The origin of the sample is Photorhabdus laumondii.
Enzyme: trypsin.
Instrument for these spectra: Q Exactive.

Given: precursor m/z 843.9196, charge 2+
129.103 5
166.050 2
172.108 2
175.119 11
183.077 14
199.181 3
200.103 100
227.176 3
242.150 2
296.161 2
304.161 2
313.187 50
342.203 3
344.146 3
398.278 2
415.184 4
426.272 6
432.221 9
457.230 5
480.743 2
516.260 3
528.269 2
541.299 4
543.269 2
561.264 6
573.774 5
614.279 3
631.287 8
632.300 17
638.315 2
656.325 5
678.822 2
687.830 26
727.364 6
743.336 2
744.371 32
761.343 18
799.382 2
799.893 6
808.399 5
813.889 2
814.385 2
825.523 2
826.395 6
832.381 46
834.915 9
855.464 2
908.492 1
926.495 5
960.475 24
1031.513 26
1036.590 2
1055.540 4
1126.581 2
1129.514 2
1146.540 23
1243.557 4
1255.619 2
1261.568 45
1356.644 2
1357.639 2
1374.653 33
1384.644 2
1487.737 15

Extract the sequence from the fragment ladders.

Neutral precursor mass: 1685.825 Da, from m/z 843.9196 at charge 2+.

From the C-terminus, the y series, with water plus one proton (19.018) as its origin:
y1 175.119: +156.101 = R
y2 304.161: +129.042 = E
y3 432.221: +128.060 = Q
y4 561.264: +129.043 = E
y5 632.300: +71.036 = A
y6 761.343: +129.043 = E
y7 832.381: +71.038 = A
y8 960.475: +128.094 = K
y9 1031.513: +71.038 = A
y10 1146.540: +115.027 = D
y11 1261.568: +115.028 = D
y12 1374.653: +113.085 = L/I
y13 1487.737: +113.084 = L/I
The whole peptide (MH+) lies 199.09 above the last y ion, matching possibly A + Q (order not shown)

From a start of one proton (1.007), the b ions read from the N-terminal end:
b2 200.103: +199.096 = possibly A + Q (order not shown)
b3 313.187: +113.084 = L/I
b4 426.272: +113.085 = L/I
b5 541.299: +115.027 = D
b6 656.325: +115.026 = D
b7 727.364: +71.039 = A
b8 855.464: +128.100 = K
b9 926.495: +71.031 = A
b10 1055.540: +129.045 = E
b11 1126.581: +71.041 = A
b12 1255.619: +129.038 = E
From the last b ion to the whole peptide (MH+ - H2O): 413.20 = a stretch that the mass alone does not identify

So far the sequence reads [199.096 Da]LLDDAKAEAEQER, with masses in place of the unread parts. I and L are not distinguished.

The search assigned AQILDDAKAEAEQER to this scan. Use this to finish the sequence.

199.096 Da is AQ, whose residues add up to 199.096.
Whole peptide: calculated 1685.822 Da, measured 1685.825.

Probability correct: 99%
Fragment matches: 175.119 is y1; 304.161 is y2; 432.221 is y3; 561.264 is y4; 632.300 is y5; 761.343 is y6; 832.381 is y7; 960.475 is y8; 480.743 is y8^2; 1031.513 is y9; 516.260 is y9^2; 1146.540 is y10; 573.774 is y10^2; 1261.568 is y11; 631.287 is y11^2; 1374.653 is y12; 687.830 is y12^2; 1487.737 is y13; 744.371 is y13^2; 808.399 is y14^2; 200.103 is b2; 313.187 is b3; 426.272 is b4; 541.299 is b5; 656.325 is b6; 727.364 is b7; 855.464 is b8; 926.495 is b9; 1055.540 is b10; 528.269 is b10^2; 1126.581 is b11; 1255.619 is b12; 743.336 is y6-18; 1129.514 is y10-17; 1243.557 is y11-18; 1356.644 is y12-18; 678.822 is y12-18^2; 799.893 is y14-17^2; 183.077 is b2-17; 296.161 is b3-17; 638.315 is b6-18; 908.492 is b9-18; 172.108 is a2; 398.278 is a4; 834.915 is precursor-18^2; 199.181 is internal-IL-28; 227.176 is internal-IL; 242.150 is internal-QI; 342.203 is internal-ILD; 344.146 is internal-LDD; 415.184 is internal-LDDA; 457.230 is internal-ILDD; 1357.639 is y12-18 iso1